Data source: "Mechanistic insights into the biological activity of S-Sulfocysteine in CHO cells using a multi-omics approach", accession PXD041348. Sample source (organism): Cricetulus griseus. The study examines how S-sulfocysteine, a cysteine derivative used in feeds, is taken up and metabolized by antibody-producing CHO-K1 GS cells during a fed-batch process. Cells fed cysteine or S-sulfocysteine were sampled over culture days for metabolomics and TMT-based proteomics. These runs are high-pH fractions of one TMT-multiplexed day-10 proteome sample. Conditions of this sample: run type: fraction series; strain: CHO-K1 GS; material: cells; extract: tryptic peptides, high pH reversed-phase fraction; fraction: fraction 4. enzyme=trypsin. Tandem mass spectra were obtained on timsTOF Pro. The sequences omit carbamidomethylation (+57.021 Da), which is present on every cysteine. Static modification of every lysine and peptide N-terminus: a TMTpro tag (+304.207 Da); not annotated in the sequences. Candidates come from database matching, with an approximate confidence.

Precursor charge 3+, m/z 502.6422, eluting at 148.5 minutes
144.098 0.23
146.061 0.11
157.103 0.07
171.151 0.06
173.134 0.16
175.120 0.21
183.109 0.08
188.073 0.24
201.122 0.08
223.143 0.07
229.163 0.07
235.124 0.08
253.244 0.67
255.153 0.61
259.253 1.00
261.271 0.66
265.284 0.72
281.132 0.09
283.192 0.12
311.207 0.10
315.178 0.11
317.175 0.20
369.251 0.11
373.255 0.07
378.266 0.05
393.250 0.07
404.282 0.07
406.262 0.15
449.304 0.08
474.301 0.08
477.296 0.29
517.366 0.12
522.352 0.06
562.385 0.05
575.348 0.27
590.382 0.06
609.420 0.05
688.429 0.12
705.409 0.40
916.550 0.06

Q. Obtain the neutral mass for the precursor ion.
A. A neutral mass of 1504.905 Da follows from (m/z − 1.00728) × 3.

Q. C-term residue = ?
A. It is arginine (R).

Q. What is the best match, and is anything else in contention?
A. TAIDILTTVVR
Estimated probability: 0.99

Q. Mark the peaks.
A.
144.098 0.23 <unassigned>
146.061 0.11 <unassigned>
157.103 0.07 <unassigned>
171.151 0.06 <unassigned>
173.134 0.16 <unassigned>
175.120 0.21 <y1>
183.109 0.08 <unassigned>
188.073 0.24 <unassigned>
201.122 0.08 <unassigned>
223.143 0.07 <unassigned>
229.163 0.07 <unassigned>
235.124 0.08 <unassigned>
253.244 0.67 <unassigned>
255.153 0.61 <unassigned>
259.253 1.00 <unassigned>
261.271 0.66 <unassigned>
265.284 0.72 <unassigned>
281.132 0.09 <unassigned>
283.192 0.12 <unassigned>
311.207 0.10 <unassigned>
315.178 0.11 <unassigned>
317.175 0.20 <unassigned>
369.251 0.11 <unassigned>
373.255 0.07 <y3>
378.266 0.05 <a1>
393.250 0.07 <unassigned>
404.282 0.07 <unassigned>
406.262 0.15 <b1>
449.304 0.08 <a2>
474.301 0.08 <y4>
477.296 0.29 <b2>
517.366 0.12 <unassigned>
522.352 0.06 <unassigned>
562.385 0.05 <a3>
575.348 0.27 <y5>
590.382 0.06 <b3>
609.420 0.05 <unassigned>
688.429 0.12 <y6>
705.409 0.40 <b4>
916.550 0.06 <y8>

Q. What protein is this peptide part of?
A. Importin-9 (I79_004830, G3H3I2), residues 648 to 658; number of other genes with the same peptide: 1.